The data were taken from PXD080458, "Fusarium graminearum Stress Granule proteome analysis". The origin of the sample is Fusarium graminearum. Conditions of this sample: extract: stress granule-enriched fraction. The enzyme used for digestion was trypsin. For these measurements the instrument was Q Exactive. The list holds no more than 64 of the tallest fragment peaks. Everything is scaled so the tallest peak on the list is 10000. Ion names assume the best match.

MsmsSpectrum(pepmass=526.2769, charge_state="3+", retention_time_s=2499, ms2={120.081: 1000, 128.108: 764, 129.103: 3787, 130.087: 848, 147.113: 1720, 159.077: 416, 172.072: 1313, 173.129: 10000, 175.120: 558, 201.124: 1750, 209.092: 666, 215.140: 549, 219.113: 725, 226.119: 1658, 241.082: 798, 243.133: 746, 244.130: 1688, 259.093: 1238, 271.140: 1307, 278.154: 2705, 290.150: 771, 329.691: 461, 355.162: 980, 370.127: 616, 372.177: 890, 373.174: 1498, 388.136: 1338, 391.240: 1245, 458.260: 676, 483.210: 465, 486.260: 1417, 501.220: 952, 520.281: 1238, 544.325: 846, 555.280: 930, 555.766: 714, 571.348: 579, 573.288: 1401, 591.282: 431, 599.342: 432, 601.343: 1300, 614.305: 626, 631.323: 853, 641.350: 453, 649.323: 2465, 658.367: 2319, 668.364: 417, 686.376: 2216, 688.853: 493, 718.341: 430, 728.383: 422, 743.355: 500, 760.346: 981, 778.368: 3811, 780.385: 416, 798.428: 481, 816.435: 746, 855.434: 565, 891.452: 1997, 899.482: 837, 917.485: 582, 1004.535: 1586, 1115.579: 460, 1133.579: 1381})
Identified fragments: y1 147.11 | y2 278.15 | y3 391.24 | y4 520.28 | y5 649.32 | y6 778.37 | y7 891.45 | y8 1004.54 | y9 1133.58 | y11^2 688.85 | b2 201.12 | b5 573.29 | b6 686.38 | y1-H2O 129.10 | y1-NH3 130.09 | b5-H2O 555.28 | b6-H2O 668.36 | a2 173.13 | EL-CO internal 215.14 | EE-H2O internal 241.08 | EL internal 243.13 | DK internal 244.13 | EE internal 259.09 | DKE-H2O internal 355.16 | EEE-H2O internal 370.13 | LEE internal 372.18 | DKE internal 373.17 | EEE internal 388.14 | DKEL internal 486.26 | LEEE internal 501.22
Top candidate: TVDKELLEEEIMK (prob. 99%)
Chemical formula: C68H117N15O25S | Precursor error: +1.5 ppm | Backbone bonds with an ion: 10 of 12 | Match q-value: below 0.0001 | Species: Gibberella zeae | Precursor neutral mass: 1575.809 Da | Order taken from the database: T1-V2, D3-K4